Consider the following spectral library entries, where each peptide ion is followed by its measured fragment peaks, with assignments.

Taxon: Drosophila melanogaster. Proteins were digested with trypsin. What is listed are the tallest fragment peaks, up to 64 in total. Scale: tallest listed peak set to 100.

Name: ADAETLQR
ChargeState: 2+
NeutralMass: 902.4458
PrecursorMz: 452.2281
masses: [110.072, 115.087, 129.103, 141.066, 143.118, 158.093, 159.077, 171.113, 173.093, 175.120, 187.072, 187.145, 201.088, 212.104, 213.088, 230.115, 258.110, 268.140, 272.171, 286.152, 302.136, 303.179, 316.115, 341.147, 341.194, 350.194, 355.527, 355.861, 361.202, 361.536, 380.209, 394.885, 395.218, 399.236, 416.264, 463.250, 473.285, 484.258, 492.259, 500.287, 511.282, 511.781, 513.772, 517.311, 520.287, 532.293, 532.787, 540.293, 541.299, 561.297, 561.801, 569.809, 583.312, 591.823, 628.342, 646.353, 681.369, 699.380, 700.362, 717.390, 724.377, 741.402, 814.407, 832.416]
heights: [5.3, 6.9, 7.3, 42.4, 59.9, 3.8, 41.0, 19.7, 11.7, 32.3, 57.4, 4.9, 13.7, 7.9, 4.3, 4.3, 15.2, 4.0, 5.8, 17.2, 4.4, 18.3, 4.0, 8.2, 4.4, 4.7, 5.1, 5.3, 10.5, 7.1, 5.8, 6.1, 6.7, 3.9, 28.0, 9.1, 4.1, 6.6, 3.6, 5.4, 7.2, 10.3, 6.4, 100.0, 7.8, 5.9, 20.6, 4.7, 24.3, 7.0, 12.3, 8.1, 13.3, 20.5, 18.1, 52.1, 4.7, 8.8, 5.3, 79.9, 6.1, 5.1, 3.8, 23.8]
ann: [null, null, null, null, null, "y1-17", "a2", null, "int(AE-28)", "y1", "b2", null, "int(AE)", null, null, "a3", "b3", null, null, "y2-17", "int(AET)", "y2", "int(DAE)", null, null, "y6-18^2", null, null, null, null, null, null, null, "y3-17", "y3", null, null, null, null, "y4-17", null, null, null, "y4", null, null, null, null, null, null, null, null, null, null, "y5-18", "y5", null, "y6-18", "y6-17", "y6", null, null, "y7-18", "y7"]
How sure: 99%